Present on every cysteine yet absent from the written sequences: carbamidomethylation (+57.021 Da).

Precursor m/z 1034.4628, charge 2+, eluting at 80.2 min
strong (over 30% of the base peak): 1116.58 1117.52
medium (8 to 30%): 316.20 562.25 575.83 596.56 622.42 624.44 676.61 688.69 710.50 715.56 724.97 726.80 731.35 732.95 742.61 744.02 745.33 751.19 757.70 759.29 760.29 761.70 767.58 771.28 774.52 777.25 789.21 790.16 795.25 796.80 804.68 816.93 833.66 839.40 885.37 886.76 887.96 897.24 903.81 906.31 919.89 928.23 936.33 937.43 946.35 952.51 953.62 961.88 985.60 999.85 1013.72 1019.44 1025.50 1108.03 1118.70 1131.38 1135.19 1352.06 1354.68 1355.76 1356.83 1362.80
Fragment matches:
- 562.25: y(5)
- 777.25: y(7)
- 906.31: y(8)
- 1019.44: y(9)
- 1116.58: y(10)
- 624.44: y(11) 2+
- 316.20: b(3)
- 952.51: b(8)
- 1025.50: precursor-H2O 2+
- 953.62: b(8) 13C
- 1117.52: y(10) 13C
What it could be:
  LDSEVYNMPLESQGDENK [90%]
Modified residues: none
Calculated mass: 2066.9103 Da
Explained intensity: 26%
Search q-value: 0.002
From protein: Ankyrin repeat domain-containing protein 11 (ANKRD11, Q6UB99)
Organism: Homo sapiens
Termini: one end was not made by the enzyme
Order not fixed by the main ion series: L1-S3, E4-N7, S12-Q13, G14-K18

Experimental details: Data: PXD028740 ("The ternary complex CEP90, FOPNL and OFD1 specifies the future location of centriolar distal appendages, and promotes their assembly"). This one is from Homo sapiens. Conditions of this sample: strain: HEK293 Flp-In T-REx; material: centrosome-nucleus complexes; extract: streptavidin pull-down (BioID). The protein sample was treated with trypsin for digestion. Fragmentation: CID; instrument: Orbitrap Fusion. The fragment scans are low resolution (about ±0.5 m/z).